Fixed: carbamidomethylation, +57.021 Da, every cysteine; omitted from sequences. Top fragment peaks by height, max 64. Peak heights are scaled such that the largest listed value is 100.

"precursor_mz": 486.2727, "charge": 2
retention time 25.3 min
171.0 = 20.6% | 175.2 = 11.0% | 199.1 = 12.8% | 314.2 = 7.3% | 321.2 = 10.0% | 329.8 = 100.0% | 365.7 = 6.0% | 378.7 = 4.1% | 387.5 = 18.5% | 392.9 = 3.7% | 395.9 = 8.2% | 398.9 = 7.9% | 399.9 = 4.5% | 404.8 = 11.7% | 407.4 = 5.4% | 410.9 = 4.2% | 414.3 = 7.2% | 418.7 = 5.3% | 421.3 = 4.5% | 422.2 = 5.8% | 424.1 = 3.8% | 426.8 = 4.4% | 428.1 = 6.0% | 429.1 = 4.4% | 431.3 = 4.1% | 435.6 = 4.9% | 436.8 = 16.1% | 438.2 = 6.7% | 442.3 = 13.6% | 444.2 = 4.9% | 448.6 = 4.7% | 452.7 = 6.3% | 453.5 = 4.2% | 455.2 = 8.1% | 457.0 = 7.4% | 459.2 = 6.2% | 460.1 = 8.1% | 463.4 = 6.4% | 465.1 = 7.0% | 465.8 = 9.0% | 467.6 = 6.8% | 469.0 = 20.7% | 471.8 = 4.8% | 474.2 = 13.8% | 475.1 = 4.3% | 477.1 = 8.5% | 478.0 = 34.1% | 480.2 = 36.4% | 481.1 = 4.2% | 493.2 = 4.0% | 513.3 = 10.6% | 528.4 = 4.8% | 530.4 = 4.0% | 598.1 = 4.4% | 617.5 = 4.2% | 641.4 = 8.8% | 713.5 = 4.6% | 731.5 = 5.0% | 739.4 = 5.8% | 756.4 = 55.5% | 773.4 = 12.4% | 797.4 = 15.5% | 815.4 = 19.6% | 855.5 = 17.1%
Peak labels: 175.2 = y1; 459.2 = y3; 530.4 = y4; 329.8 = y5^2; 773.4 = y6; 387.5 = y6^2; 436.8 = y7^2; 199.1 = b2; 442.3 = b4; 513.3 = b5; 641.4 = b6; 797.4 = b7; 756.4 = y6-NH3; 855.5 = y7-NH3; 477.1 = precursor-H2O^2
ID: VVDQAQRR
Probability: 0.99
PTMs: none
Monoisotopic mass: 970.5308 Da
Mass error: +0.0 ppm
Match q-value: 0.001
Protein: Actin-related protein 3 (ACTR3, A0A6J0SG13)
Taxon: Pogona vitticeps
Observed mass: 970.531 Da

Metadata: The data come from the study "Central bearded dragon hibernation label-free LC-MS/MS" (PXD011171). Species: Pogona vitticeps. Protease: trypsin. Acquisition instrument: Orbitrap Fusion Lumos. Fragment m/z values are accurate only to about 0.5.